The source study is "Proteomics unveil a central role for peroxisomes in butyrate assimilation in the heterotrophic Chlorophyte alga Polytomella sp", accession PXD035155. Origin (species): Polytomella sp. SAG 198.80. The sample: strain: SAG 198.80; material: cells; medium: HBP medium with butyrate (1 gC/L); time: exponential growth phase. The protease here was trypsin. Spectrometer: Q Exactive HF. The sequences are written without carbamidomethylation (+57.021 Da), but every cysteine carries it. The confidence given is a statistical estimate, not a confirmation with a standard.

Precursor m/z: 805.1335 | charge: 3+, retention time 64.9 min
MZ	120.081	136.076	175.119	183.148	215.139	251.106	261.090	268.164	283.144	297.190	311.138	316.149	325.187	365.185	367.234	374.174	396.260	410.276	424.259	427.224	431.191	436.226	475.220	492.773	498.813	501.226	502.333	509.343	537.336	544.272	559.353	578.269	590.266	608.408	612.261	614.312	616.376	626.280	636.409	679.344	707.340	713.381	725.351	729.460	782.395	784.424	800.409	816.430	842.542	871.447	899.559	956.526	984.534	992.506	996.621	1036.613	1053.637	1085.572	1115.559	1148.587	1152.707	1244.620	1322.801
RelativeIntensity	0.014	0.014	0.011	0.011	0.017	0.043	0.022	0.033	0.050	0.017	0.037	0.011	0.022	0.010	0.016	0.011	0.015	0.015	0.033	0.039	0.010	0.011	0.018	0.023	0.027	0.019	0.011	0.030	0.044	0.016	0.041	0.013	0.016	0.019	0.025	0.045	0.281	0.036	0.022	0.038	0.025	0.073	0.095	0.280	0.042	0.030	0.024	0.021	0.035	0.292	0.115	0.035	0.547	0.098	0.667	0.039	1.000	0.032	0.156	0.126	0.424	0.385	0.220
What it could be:
- FYLSDVPIGVGIVGPGLIGGTLIR	99%
Molecular formula: C114H185N27O30; Precursor error: +0.2 ppm; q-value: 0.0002; Observed mass: 2412.379 Da; Residues the ladder does not order: F1-Y2, L3-D5, P7-G9, T21-I23
Annotation: y11 1053.637, y10 996.621, y12 1152.707, y6 616.376, y7 729.460, y14 1322.801, b11 1148.587, y9 899.559, b9 992.506, b6 725.351, a2 283.144, int. PIGVGI 537.336, y5 559.353, y11-NH3 1036.613, b2 311.138, b5 626.280, y8 842.542, int. PIG 268.164, y10 2+ 498.813, b6-H2O 707.340, int. GPGL 325.187, int. TL 215.139, int. VPIG 367.234, imm(F) 120.081, imm(Y) 136.076, y1 175.119, y4 502.333, int. LSD 316.149